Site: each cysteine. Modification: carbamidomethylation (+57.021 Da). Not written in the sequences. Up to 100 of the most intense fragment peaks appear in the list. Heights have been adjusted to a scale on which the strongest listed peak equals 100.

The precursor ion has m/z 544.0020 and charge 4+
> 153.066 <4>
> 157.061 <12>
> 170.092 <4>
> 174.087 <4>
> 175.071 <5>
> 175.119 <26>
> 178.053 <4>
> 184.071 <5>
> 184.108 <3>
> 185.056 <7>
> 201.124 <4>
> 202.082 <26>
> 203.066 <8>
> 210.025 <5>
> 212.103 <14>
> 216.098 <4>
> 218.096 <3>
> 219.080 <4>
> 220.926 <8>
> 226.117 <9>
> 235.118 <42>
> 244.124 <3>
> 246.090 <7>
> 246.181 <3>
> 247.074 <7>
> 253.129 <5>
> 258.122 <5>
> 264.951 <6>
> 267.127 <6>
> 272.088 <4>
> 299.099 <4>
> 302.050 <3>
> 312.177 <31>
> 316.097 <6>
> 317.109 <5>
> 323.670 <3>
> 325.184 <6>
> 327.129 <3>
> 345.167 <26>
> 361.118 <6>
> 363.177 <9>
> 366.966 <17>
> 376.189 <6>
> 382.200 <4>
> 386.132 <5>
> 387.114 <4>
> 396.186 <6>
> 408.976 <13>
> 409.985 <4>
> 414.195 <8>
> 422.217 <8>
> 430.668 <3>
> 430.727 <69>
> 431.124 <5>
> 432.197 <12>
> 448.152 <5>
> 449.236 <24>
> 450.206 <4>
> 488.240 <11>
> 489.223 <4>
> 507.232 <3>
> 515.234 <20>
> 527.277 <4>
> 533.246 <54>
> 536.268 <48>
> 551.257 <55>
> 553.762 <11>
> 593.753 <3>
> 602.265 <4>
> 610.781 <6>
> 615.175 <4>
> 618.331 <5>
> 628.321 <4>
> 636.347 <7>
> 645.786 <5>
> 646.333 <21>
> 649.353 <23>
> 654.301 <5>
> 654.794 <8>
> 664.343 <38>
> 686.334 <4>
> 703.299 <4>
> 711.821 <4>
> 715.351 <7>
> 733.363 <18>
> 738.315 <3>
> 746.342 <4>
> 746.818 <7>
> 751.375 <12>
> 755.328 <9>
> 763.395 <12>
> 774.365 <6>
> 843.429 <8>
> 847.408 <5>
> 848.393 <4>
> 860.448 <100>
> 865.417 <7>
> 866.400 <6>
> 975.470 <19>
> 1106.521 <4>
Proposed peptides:
1) HPQSTLSN[Deamidated]SNMDPNLSHHR (confidence 75%)
2) HPQSTLSNSN[Deamidated]MDPNLSHHR (confidence 15%)
These differ only in where the modification sits.
Measured neutral mass: 2171.979 Da
Fragment assignments (best match): 860.448 is y7; 430.727 is y7^2; 551.257 is b5; 533.246 is b5-H2O; 536.268 is y4; 235.118 is b2; 664.343 is b6; 312.177 is y2; 345.167 is b3-H2O; 175.119 is y1; 202.082 is int(SN); 449.236 is y3; 649.353 is y5; 646.333 is b6-H2O; 975.470 is y8; 733.363 is b7-H2O; 212.103 is int(PN); 432.197 is b4-H2O; 763.395 is y6; 751.375 is b7; 553.762 is y9^2; 488.240 is y8^2; 226.117 is int(PQ); 363.177 is b3; 755.328 is y13^2; 203.066 is int(SN[Deamidated]); 414.195 is int(PQST); 422.217 is y7-NH3^2; 843.429 is y7-NH3; 247.074 is int(MD); 185.056 is int(SN[Deamidated]-H2O); 746.818 is y13-NH3^2; 636.347 is a6; 246.090 is int(NM); 325.184 is y5^2; 866.400 is b8; 610.781 is y10^2; 267.127 is b5-H2O^2; 376.189 is b7^2; 361.118 is int(NMD); 645.786 is y11-NH3^2; 654.301 is y11^2; 175.071 is int(SN[Deamidated]-CO); 184.071 is int(SN-H2O); 317.109 is int(N[Deamidated]SN); 448.152 is int(N[Deamidated]SNM); 1106.521 is y9; 382.200 is y6^2; 686.334 is int(PNLSHH); 299.099 is int(N[Deamidated]SN-H2O); 711.821 is y12^2; 174.087 is int(SN-CO); 848.393 is b8-H2O; 450.206 is b4; 219.080 is int(MD-CO); 201.124 is int(LS); 703.299 is y12-NH3^2; 216.098 is int(QS); 602.265 is y10-NH3^2; 218.096 is int(NM-CO); 184.108 is int(PN-CO); 327.129 is int(DPN); 323.670 is b6-H2O^2

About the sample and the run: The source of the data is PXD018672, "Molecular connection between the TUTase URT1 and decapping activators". Species of origin: Arabidopsis thaliana. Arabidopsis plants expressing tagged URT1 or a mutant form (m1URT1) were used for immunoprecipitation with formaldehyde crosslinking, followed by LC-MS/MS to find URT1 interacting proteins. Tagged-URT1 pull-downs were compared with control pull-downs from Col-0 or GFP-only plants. Protein cleavage by trypsin.